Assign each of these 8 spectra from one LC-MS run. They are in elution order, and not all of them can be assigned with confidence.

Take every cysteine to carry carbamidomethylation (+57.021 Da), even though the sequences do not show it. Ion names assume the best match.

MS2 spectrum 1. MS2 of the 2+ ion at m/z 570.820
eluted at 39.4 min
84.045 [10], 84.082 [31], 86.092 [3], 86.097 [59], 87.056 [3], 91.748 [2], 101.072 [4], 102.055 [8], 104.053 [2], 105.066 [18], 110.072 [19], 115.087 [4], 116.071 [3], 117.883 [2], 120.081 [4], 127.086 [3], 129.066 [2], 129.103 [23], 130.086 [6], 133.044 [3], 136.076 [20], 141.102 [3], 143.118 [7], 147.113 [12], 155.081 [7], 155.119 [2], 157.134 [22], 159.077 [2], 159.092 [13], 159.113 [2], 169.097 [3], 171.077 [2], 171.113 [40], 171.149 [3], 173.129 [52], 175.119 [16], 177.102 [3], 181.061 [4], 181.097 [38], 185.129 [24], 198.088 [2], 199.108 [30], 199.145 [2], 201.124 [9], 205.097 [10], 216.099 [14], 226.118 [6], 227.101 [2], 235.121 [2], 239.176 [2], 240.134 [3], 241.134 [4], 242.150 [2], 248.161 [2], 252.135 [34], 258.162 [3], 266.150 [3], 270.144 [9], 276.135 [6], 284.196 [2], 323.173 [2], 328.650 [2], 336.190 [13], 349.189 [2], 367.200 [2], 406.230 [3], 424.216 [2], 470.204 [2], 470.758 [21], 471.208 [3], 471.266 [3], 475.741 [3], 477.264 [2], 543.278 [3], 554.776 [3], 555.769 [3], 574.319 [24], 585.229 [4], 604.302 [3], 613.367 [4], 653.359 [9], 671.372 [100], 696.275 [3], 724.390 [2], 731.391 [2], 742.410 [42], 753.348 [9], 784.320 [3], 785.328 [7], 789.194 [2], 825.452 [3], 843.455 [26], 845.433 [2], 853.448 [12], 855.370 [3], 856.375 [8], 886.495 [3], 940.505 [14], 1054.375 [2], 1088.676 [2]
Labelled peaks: 147.113 (y1); 248.161 (y2); 406.230 (y4); 477.264 (y5); 574.319 (y6); 671.372 (y7); 336.190 (y7++); 742.410 (y8); 843.455 (y9); 940.505 (y10); 470.758 (y10++); 201.124 (b2); 129.103 (y1-H2O); 130.086 (y1-NH3); 653.359 (y7-H2O); 825.452 (y9-H2O); 173.129 (a2); 141.102 (int. AP-CO); 159.077 (int. TG); 169.097 (int. AP); 171.113 (int. PT-CO); 181.097 (int. PT-H2O); 199.108 (int. PT); 252.135 (int. PTA-H2O); 266.150 (int. APP); 270.144 (int. PTA); 367.200 (int. PTAP); 424.216 (int. PPATG); 84.082 (K-NH3 immonium); 86.097 (L/I immonium)
Proposed peptide: SLPTAPPATGTK (confidence 99%)
Modified residues: none
Molecular formula: C50H85N13O17
Calculated mass: 1139.6186 Da
Protein: Serine protease 1 (PRSS1, P07477)
Residues: 127-138
Order taken from the database: S1-L2, T9-G10

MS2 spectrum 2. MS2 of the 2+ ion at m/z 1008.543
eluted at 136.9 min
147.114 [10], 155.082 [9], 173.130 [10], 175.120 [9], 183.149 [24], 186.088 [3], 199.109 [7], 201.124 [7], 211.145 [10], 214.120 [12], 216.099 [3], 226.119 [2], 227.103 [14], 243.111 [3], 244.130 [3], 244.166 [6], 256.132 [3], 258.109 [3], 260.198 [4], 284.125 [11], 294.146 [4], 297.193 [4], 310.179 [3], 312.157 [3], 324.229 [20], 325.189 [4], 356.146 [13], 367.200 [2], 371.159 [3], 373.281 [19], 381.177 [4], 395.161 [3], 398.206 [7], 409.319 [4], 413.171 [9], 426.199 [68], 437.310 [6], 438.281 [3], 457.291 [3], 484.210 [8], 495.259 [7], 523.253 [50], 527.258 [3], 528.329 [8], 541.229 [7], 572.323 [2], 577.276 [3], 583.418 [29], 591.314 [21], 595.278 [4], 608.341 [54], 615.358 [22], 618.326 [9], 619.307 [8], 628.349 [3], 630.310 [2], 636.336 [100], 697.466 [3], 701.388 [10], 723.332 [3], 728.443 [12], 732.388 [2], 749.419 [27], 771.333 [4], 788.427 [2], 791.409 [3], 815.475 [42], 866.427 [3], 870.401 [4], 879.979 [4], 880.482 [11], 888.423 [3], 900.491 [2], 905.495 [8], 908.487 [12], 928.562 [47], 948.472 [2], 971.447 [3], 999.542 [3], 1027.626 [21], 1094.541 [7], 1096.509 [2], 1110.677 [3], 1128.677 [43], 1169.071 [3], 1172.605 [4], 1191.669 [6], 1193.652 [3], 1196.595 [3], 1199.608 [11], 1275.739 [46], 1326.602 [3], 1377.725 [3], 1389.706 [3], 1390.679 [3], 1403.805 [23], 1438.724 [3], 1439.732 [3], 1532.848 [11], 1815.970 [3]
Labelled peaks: 147.114 (y1); 244.166 (y2); 457.291 (y4); 528.329 (y5); 615.358 (y6); 728.443 (y7); 815.475 (y8); 928.562 (y9); 1027.626 (y10); 1128.677 (y11); 1275.739 (y12); 1403.805 (y13); 1532.848 (y14); 879.979 (y16++); 1815.970 (y17); 908.487 (y17++); 201.124 (b2); 888.423 (b8); 1110.677 (y11-H2O); 595.278 (b6-H2O); 723.332 (b7-H2O); 870.401 (b8-H2O); 971.447 (b9-H2O); 173.130 (a2); 999.542 (precursor-H2O++); 216.099 (int. SAG); 284.125 (int. GPE); 356.146 (int. PEE); 413.171 (int. GPEE)
Proposed peptide: SLGPEEQFTVLSLSAGRPK (confidence 99%)
Modified residues: none
Molecular formula: C89H146N24O29
Calculated mass: 2015.0688 Da
Protein: Major vault protein (MVP, Q14764)
Residues: 488-506
Order taken from the database: S1-L2, P4-E5, G16-R17

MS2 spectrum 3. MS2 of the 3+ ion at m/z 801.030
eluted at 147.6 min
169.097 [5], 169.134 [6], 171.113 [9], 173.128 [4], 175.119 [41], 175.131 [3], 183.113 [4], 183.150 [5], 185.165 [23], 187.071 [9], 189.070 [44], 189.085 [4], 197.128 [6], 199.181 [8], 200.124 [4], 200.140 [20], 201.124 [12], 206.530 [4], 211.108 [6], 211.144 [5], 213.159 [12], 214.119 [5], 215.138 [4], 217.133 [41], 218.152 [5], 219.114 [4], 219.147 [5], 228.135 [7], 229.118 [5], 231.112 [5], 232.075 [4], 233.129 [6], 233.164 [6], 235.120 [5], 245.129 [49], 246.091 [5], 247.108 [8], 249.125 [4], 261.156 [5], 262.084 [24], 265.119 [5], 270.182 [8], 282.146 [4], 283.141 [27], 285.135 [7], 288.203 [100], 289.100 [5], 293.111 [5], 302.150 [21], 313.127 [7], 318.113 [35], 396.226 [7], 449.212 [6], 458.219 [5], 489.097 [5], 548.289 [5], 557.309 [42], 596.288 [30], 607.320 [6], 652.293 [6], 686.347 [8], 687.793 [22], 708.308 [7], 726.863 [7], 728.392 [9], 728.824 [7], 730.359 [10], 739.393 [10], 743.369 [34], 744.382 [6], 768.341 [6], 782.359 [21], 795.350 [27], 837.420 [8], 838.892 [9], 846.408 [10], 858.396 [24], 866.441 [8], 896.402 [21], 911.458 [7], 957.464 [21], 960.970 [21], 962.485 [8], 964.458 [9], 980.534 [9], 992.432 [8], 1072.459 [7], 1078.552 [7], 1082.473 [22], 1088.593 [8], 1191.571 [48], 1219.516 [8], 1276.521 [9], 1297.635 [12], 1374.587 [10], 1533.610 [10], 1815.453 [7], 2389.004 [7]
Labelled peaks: 175.119 (y1); 288.203 (y2); 557.309 (y5); 686.347 (y6); 743.369 (y7); 858.396 (y8); 957.464 (y9); 1191.571 (y11); 596.288 (y11++); 782.359 (y15++); 838.892 (y16++); 960.970 (y18++); 189.070 (b2); 318.113 (b3); 652.293 (y12-NH3++); 795.350 (precursor-NH3+++); 171.113 (int. IG); 187.071 (int. GE); 201.124 (int. DL-CO); 217.133 (int. PF-CO); 229.118 (int. DL); 235.120 (int. PH); 245.129 (int. PF); 449.212 (int. PHVD)
Proposed peptide: GMEYPFIGEGEPHVDGEPGDLR (confidence 99%)
Modified residues: none
Molecular formula: C105H153N27O36S
Calculated mass: 2400.0692 Da
Protein: DnaJ homolog subfamily B member 11 (DNAJB11, Q9UBS4)
Residues: 219-240
Order taken from the database: G1-M2, P5-F6, G8-E11, P12-H13, P18-D20

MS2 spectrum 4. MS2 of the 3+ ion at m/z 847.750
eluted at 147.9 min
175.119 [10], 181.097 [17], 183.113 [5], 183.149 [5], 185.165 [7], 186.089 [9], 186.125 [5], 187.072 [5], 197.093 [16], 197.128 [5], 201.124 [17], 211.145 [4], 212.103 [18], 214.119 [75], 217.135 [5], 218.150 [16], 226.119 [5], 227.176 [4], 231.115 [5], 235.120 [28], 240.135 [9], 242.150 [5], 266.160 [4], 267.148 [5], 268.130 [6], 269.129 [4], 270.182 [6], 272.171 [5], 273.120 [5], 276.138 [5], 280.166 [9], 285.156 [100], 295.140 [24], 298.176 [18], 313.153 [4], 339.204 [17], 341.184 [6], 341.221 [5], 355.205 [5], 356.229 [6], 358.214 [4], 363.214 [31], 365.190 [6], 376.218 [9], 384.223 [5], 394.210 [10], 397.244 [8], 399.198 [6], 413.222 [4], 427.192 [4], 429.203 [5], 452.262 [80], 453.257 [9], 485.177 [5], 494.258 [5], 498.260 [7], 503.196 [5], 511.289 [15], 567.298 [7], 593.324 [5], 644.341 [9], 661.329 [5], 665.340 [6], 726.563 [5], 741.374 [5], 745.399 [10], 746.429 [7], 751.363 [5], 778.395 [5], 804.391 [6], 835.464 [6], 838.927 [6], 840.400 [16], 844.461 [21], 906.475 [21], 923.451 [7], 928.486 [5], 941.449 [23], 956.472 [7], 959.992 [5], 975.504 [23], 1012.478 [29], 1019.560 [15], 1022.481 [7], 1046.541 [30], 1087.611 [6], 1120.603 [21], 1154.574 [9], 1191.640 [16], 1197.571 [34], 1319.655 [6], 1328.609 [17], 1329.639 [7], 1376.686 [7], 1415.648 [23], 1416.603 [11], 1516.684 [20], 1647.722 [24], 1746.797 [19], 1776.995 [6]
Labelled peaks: 218.150 (y2); 355.205 (y3); 452.262 (y4); 567.298 (y5); 840.400 (y7); 941.449 (y8); 1012.478 (y9); 1197.571 (y11); 1328.609 (y12); 1415.648 (y13); 1516.684 (y14); 1647.722 (y15); 1746.797 (y16); 1022.481 (y19++); 214.119 (b2); 285.156 (b3); 384.223 (b4); 498.260 (b5); 201.124 (y2-NH3); 197.093 (b2-NH3); 267.148 (b3-H2O); 268.130 (b3-NH3); 186.125 (a2); 356.229 (a4); 186.089 (int. NA); 212.103 (int. NP); 231.115 (int. VM); 235.120 (int. PH); 266.160 (int. HK); 280.166 (int. PTV-H2O); 295.140 (int. NPT-H2O); 298.176 (int. PTV); 313.153 (int. NPT); 363.214 (int. PHK); 397.244 (int. PTVV); 399.198 (int. NAVN)
Proposed peptide: VNAVNPTVVMTSMGQATWSDPHKA (confidence 99%)
Modified residues: none
Molecular formula: C109H173N31O35S2
Calculated mass: 2540.2152 Da
Protein: L-xylulose reductase (DCXR, Q7Z4W1)
Residues: 174-197
Order taken from the database: V1-N2, P6-V8, G14-Q15, W18-S19, K23-A24

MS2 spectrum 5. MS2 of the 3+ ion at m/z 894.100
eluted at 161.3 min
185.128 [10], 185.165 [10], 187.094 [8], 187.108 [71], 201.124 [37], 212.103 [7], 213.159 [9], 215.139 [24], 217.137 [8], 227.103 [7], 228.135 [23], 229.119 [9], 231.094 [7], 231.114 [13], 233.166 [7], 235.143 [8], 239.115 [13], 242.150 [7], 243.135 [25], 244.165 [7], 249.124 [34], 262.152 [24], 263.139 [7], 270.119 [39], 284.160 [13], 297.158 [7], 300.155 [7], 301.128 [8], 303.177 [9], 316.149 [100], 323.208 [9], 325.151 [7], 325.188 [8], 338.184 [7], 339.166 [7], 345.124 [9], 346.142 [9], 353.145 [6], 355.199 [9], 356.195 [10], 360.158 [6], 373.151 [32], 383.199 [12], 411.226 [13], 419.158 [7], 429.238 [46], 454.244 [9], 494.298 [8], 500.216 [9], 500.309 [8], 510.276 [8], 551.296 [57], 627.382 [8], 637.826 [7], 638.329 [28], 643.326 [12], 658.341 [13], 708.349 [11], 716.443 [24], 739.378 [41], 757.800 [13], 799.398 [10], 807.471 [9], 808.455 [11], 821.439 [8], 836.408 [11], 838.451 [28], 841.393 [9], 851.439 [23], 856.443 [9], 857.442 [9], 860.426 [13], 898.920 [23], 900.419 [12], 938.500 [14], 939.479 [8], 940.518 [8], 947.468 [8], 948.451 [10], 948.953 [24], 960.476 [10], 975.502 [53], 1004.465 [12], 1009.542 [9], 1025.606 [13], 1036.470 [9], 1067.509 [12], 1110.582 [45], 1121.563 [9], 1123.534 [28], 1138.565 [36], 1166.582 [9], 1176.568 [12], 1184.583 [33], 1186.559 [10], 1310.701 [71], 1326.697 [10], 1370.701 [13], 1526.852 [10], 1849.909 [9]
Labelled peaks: 270.119 (y3); 383.199 (y4); 454.244 (y5); 551.296 (y6); 638.329 (y7); 739.378 (y8); 838.451 (y9); 975.502 (y10); 1138.565 (y11); 841.393 (y16++); 898.920 (y17++); 948.451 (y18++); 187.108 (b2); 316.149 (b3); 429.238 (b4); 1067.509 (y20-H2O++); 411.226 (b4-H2O); 228.135 (int. LGG); 242.150 (int. ALG); 300.155 (int. DAI); 338.184 (int. HVT); 356.195 (int. VQQ); 948.953 (y18++ isotope)
Proposed peptide: SVELVQQVDEDDAIYHVTSPALGGH with an M+1 precursor (confidence 45%); alternatively SVELVQQ(deam)VDEDDAIYHVTSPALGGH (confidence 25%); alternatively SVELVQ(deam)QVDEDDAIYHVTSPALGGH (confidence 20%)
Protein: Acyl-coenzyme A thioesterase 11 (ACOT11, Q8WXI4)
Residues: 458-482

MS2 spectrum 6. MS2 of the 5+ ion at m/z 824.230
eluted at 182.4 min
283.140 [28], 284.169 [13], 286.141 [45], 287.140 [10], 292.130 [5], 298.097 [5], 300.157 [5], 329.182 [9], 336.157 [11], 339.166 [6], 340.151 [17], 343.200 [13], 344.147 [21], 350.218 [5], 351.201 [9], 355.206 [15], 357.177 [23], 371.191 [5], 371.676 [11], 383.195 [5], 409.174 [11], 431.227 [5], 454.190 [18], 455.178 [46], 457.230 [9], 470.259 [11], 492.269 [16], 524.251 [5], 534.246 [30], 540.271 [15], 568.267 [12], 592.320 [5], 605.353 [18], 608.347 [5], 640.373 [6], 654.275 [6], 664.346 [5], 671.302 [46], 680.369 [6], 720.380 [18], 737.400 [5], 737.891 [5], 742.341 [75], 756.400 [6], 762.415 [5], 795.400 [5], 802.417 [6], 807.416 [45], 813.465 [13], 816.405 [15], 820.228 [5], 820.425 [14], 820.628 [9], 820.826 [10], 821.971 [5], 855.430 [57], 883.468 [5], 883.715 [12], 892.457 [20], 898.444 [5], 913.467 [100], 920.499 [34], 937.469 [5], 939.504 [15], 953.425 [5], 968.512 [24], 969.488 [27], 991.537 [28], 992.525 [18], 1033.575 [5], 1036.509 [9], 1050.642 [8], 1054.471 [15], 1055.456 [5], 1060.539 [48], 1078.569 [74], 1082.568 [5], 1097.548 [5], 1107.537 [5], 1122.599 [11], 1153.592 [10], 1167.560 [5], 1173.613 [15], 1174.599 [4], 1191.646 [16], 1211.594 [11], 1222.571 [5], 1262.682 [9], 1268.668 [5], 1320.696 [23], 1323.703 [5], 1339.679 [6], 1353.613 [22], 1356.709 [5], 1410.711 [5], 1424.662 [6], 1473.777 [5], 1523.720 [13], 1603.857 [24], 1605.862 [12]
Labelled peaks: 284.169 (y2); 355.206 (y3); 492.269 (y4); 605.353 (y5); 720.380 (y6); 807.416 (y7); 920.499 (y8); 991.537 (y9); 1078.569 (y10); 1191.646 (y11); 1262.682 (y12); 1473.777 (y14); 737.400 (y14++); 1339.679 (y39+++); 1060.539 (y10-H2O); 1174.599 (y11-NH3); 820.628 (precursor-H2O^5); 820.826 (precursor-NH3^5); 283.140 (int. PNA); 286.141 (int. VAD); 300.157 (int. DAL); 329.182 (int. LTN); 343.200 (int. ALSA); 357.177 (int. VADA); 371.191 (int. ADAL)
Proposed peptide: (carb)-GSAQVKGHGKKVADALTNAVAHVDDMPNALSALSDLHAHK (confidence 90%)
Modified residues: carbamylation on the N-terminus
Molecular formula: C175H286N56O57S
Calculated mass: 4116.0923 Da
Protein: Hemoglobin subunit alpha (HBA1, P69905)
Residues: 52-91
Order taken from the database: S2-M26, P27-N28, H39-K40

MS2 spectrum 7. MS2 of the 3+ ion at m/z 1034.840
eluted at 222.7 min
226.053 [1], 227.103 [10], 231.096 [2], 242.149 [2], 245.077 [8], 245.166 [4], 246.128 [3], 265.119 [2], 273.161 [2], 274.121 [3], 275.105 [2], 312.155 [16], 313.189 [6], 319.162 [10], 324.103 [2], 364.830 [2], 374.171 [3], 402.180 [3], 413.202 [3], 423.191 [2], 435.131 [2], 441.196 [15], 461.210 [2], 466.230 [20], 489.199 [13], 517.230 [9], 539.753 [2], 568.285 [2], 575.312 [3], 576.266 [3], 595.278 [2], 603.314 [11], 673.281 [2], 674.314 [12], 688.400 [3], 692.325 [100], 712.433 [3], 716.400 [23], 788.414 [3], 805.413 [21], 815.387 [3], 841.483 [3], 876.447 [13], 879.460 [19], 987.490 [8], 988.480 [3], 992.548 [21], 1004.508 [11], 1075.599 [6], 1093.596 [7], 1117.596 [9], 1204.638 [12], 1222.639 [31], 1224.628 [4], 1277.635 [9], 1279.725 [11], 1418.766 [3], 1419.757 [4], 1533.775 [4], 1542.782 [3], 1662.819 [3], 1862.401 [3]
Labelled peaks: 319.162 (y3); 466.230 (y4); 595.278 (y5); 692.325 (y6); 805.413 (y7); 876.447 (y8); 1004.508 (y9); 1117.596 (y10); 1277.635 (y11); 1533.775 (b14); 1662.819 (b15); 674.314 (y6-H2O); 987.490 (y9-NH3); 988.480 (y17-H2O++); 227.103 (int. EP); 231.096 (int. TE); 242.149 (int. IQ); 246.128 (int. CI-CO); 274.121 (int. CI); 313.189 (int. IQA); 324.103 (int. YC); 374.171 (int. PEF); 402.180 (int. CIQ); 489.199 (int. PEFD)
Proposed peptide: (ac)-AGGYEVIYLTEPVVEYCIQALPEFDGK (confidence 90%)
Modified residues: acetylation on the N-terminus
Molecular formula: C143H212N30O45S
Calculated mass: 3101.4944 Da
Protein: Putative endoplasmin-like protein (HSP90B2P, Q58FF3)
Residues: 199-225
Order taken from the database: A1-V14, D25-K27

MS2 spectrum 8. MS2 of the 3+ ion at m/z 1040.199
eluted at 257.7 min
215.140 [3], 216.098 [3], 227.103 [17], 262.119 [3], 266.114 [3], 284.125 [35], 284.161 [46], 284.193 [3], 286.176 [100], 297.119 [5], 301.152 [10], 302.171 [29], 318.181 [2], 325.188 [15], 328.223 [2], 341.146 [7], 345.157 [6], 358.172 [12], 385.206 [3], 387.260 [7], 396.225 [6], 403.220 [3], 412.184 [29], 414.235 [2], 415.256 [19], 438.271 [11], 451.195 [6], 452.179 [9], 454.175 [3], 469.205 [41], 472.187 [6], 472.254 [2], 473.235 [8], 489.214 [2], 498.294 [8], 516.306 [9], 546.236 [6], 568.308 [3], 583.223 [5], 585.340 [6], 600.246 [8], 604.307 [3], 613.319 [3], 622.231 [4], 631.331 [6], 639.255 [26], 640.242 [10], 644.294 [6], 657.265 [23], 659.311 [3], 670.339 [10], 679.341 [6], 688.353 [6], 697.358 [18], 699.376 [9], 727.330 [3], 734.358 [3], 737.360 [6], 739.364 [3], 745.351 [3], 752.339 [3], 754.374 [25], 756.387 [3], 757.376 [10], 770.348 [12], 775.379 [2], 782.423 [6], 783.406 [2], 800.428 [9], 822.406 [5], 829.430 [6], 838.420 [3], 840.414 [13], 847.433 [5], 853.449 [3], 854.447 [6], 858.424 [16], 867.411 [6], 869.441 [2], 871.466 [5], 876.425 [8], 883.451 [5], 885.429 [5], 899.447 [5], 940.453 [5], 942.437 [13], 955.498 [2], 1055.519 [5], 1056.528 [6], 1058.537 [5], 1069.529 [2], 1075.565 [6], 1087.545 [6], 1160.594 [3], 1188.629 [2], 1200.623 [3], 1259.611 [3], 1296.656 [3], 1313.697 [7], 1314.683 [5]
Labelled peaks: 286.176 (y3); 414.235 (y4); 697.358 (y7); 754.374 (y8); 942.437 (y10); 1055.519 (y11); 302.171 (b3); 415.256 (b4); 516.306 (b5); 631.331 (b6); 688.353 (b7); 775.379 (b8); 876.425 (b9); 1200.623 (b12); 1313.697 (b13); 396.225 (y4-H2O); 679.341 (y7-H2O); 867.411 (y9-H2O); 284.161 (b3-H2O); 498.294 (b5-H2O); 613.319 (b6-H2O); 670.339 (b7-H2O); 757.376 (b8-H2O); 858.424 (b9-H2O); 1296.656 (b13-NH3); 387.260 (a4); 215.140 (int. TL); 216.098 (int. NT); 227.103 (int. PE); 262.119 (int. FN); 266.114 (int. GPE-H2O); 284.125 (int. GPE); 318.181 (int. FGL); 325.188 (int. PIN); 328.223 (int. TLI); 341.146 (int. GPEG); 412.184 (int. PEGQ); 438.271 (int. PINL); 585.340 (int. PINLF); 1056.528 (y11 isotope)
Proposed peptide: STLITDGSTPINLFNTAFGLLGMGPEGQPLG (confidence 99%)
Modified residues: none
Molecular formula: C139H220N34O45S
Calculated mass: 3117.5693 Da
Protein: Major vault protein (MVP, Q14764)
Residues: 829-859
Order taken from the database: S1-L3, P10-N12, F14-L20, G22-M23, P25-G27, P29-G31

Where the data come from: The sample material stems from Homo sapiens. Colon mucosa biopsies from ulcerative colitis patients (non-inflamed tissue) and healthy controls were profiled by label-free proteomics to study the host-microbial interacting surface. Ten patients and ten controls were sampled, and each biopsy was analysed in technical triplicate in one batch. Ions fragmented via HCD.